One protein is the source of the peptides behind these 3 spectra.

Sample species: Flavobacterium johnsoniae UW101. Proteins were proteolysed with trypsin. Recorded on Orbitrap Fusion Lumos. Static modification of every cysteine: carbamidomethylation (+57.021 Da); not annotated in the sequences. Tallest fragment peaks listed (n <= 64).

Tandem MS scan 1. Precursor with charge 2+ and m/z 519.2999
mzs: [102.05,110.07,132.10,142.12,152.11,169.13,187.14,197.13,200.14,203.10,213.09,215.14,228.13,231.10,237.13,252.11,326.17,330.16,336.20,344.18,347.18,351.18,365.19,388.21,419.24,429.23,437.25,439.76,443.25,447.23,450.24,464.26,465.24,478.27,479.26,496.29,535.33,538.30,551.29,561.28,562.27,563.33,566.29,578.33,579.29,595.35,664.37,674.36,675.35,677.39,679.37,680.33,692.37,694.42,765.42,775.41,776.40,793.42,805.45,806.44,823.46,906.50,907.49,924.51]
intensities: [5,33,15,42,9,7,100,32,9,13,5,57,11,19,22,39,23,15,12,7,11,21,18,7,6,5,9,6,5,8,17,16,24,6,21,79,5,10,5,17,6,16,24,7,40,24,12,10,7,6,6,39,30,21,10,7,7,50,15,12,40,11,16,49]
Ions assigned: 132.10 = y1 +L, 496.29 = y4 +HNL, 595.35 = y5 +V, 694.42 = y6 +V, 823.46 = y7 +E, 924.51 = y8 +T, 215.14 = b2 +IT, 344.18 = b3 +E, 443.25 = b4 +V, 679.37 = b6 +VH, 793.42 = b7 +N, 906.50 = b8 +L, 478.27 = y4-H2O, 479.26 = y4-NH3, 578.33 = y5-NH3, 677.39 = y6-NH3, 805.45 = y7-H2O, 907.49 = y8-NH3, 197.13 = b2-H2O, 326.17 = b3-H2O, 775.41 = b7-H2O, 776.40 = b7-NH3, 388.21 = b7-H2O²⁺, 187.14 = a2, 765.42 = a7, 200.14 = int. NL-CO, 203.10 = int. TE-CO, 213.09 = int. TE-H2O, 228.13 = int. NL, 231.10 = int. TE, 237.13 = int. VH, 252.11 = int. HN, 330.16 = int. TEV, 336.20 = int. VVH, 351.18 = int. VHN, 365.19 = int. HNL, 429.23 = int. TEVV, 450.24 = int. VVHN, 464.26 = int. VHNL, 465.24 = int. EVVH, 102.05 = imm(E), 110.07 = imm(H)
Best hit: ITEVVHNLL
Estimated confidence: 0.99
Alternative assignments: none in contention

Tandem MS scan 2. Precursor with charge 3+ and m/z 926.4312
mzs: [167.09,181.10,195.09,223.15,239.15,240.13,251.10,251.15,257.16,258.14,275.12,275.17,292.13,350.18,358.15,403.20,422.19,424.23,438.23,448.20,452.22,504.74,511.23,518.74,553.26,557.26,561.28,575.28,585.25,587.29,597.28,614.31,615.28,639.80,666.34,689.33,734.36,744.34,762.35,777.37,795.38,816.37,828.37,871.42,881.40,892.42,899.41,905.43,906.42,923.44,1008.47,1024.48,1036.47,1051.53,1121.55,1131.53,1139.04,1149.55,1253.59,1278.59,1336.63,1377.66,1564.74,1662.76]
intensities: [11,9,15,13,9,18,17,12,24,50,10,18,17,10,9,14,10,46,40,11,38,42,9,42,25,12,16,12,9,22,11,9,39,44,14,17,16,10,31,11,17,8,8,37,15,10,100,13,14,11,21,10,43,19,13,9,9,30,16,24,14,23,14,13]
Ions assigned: 275.17 = y2 +QK, 438.23 = y3 +Y, 553.26 = y4 +D, 666.34 = y5 +I, 795.38 = y6 +E, 923.44 = y7 +Q, 1051.53 = y8 +K, 1253.59 = y10 +SD, 871.42 = y14²⁺, 1008.47 = y16²⁺ +HH, 258.14 = b3 +SGL, 452.22 = b5 +GH, 615.28 = b6 +Y, 762.35 = b7 +F, 899.41 = b8 +H, 1036.47 = b9 +H, 518.74 = b9²⁺, 1149.55 = b10 +I, 575.28 = b10²⁺, 1278.59 = b11 +E, 639.80 = b11²⁺, 1377.66 = b12 +V, 689.33 = b12²⁺, 257.16 = y2-H2O, 777.37 = y6-H2O, 905.43 = y7-H2O, 906.42 = y7-NH3, 1564.74 = y13-CH4SO, 1336.63 = y22-H2O²⁺, 240.13 = b3-H2O, 597.28 = b6-H2O, 744.34 = b7-H2O, 881.40 = b8-H2O, 1131.53 = b10-H2O, 1662.76 = b15-CH4SO, 424.23 = a5, 587.29 = a6, 734.36 = a7, 167.09 = int. GH-CO, 195.09 = int. GH, 223.15 = int. HI-CO, 251.15 = int. HI, 275.12 = int. HH, 292.13 = int. YQ, 358.15 = int. GHY, 422.19 = int. FHH, 448.20 = int. HYF, 585.25 = int. HYFH
Best hit: SGLGHYFHHIEVM[+15.9949]SDKQEIDYQK
Estimated confidence: 0.99
Alternative assignments: none in contention

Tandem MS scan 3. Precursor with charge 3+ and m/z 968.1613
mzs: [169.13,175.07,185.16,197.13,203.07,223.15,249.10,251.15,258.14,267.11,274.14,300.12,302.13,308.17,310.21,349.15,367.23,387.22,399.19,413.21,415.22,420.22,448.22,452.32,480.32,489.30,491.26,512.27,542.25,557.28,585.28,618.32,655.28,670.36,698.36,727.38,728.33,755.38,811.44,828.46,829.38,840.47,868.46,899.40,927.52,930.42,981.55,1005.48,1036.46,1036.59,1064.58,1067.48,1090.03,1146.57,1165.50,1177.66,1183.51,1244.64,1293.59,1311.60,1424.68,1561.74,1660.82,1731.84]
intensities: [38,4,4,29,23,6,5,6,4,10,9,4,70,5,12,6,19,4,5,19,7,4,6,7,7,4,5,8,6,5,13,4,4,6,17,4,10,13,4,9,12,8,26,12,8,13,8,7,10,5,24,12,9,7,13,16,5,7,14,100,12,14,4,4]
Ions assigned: 413.21 = y3 +HEK, 542.25 = y4 +E, 728.33 = y5 +W, 829.38 = y6 +T, 930.42 = y7 +T, 1067.48 = y8 +H, 1311.60 = y10 +PF, 1424.68 = y11 +I, 1561.74 = y12 +H, 1660.82 = y13 +V, 1731.84 = y14 +A, 1090.03 = y19²⁺, 1146.57 = y20²⁺ +L, 1244.64 = y22²⁺ +PV, 203.07 = b2 +SD, 302.13 = b3 +V, 415.22 = b4 +L, 512.27 = b5 +P, 258.14 = y2-H2O, 1293.59 = y10-H2O, 175.07 = a2, 274.14 = a3, 387.22 = a4, 169.13 = int. PV-CO, 197.13 = int. PV, 223.15 = int. HI-CO, 249.10 = int. EH-H2O, 251.15 = int. HI, 267.11 = int. EH, 308.17 = int. AVH, 310.21 = int. VLP, 349.15 = int. GGYA, 367.23 = int. PVLG, 480.32 = int. PVLGI
Best hit: SDVLPVLGIGGYAVHIPFHTTWEHEK
Estimated confidence: 0.99
Alternative assignments: none in contention

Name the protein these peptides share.
Haloacid dehalogenase domain protein hydrolase (Fjoh_0862, A5FLL7).

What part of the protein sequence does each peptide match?
SGLGHYFHHIEVMSDKQEIDYQK (143-165), SDVLPVLGIGGYAVHIPFHTTWEHEK (186-211), ITEVVHNLL (227-235).

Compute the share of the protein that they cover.
25% of the sequence (58 out of 235 residues).